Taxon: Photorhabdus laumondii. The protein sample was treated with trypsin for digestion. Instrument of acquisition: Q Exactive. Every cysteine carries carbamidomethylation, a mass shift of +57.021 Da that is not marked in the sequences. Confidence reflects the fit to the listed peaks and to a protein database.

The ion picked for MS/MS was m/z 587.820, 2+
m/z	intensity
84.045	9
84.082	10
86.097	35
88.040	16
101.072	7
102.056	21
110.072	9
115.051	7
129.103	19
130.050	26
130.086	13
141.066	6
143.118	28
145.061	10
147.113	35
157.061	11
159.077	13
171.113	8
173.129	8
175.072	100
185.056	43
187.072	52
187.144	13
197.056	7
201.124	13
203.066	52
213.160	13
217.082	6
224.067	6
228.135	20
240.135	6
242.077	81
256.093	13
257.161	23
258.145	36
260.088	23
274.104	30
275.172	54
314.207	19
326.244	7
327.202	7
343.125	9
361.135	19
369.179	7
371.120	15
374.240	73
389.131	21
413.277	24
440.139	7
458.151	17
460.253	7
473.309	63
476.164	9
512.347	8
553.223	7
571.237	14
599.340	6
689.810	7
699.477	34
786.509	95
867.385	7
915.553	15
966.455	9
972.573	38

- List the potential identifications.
  #1 DSGESIIVVQK: high, 99%

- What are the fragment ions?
  175.072 → a(2)
786.509 → y(7)
242.077 → b(3)-H2O
374.240 → y(3)
473.309 → y(4)
275.172 → y(2)
187.072 → int(GE)
203.066 → b(2)
185.056 → b(2)-H2O
972.573 → y(9)
258.145 → y(2)-NH3
86.097 → Imm-L/I
147.113 → y(1)
699.477 → y(6)
274.104 → int(SGE)
413.277 → int(SIIV)
257.161 → y(2)-H2O
260.088 → b(3)
389.131 → b(4)
102.056 → Imm-E
228.135 → int(VQ)
314.207 → int(SII)
129.103 → y(1)-H2O
361.135 → a(4)
458.151 → b(5)-H2O
88.040 → a(1)
915.553 → y(8)
371.120 → b(4)-H2O
571.237 → b(6)-H2O
159.077 → int(GE-CO)
256.093 → int(SGE-H2O)
130.086 → y(1)-NH3
213.160 → int(IV)
201.124 → int(SI)
84.082 → Imm-K-NH3
145.061 → int(SG)
476.164 → b(5)
84.045 → Imm-E-H2O
173.129 → int(SI-CO)
326.244 → int(IIV)
327.202 → int(VVQ)
101.072 → Imm-Q
217.082 → int(ES)

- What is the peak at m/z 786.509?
  The m/z 786.509 peak is y(7), meaning the last 7 residues (SIIVVQK), charge 1+.

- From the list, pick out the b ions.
  b2, b3, b4 and b5.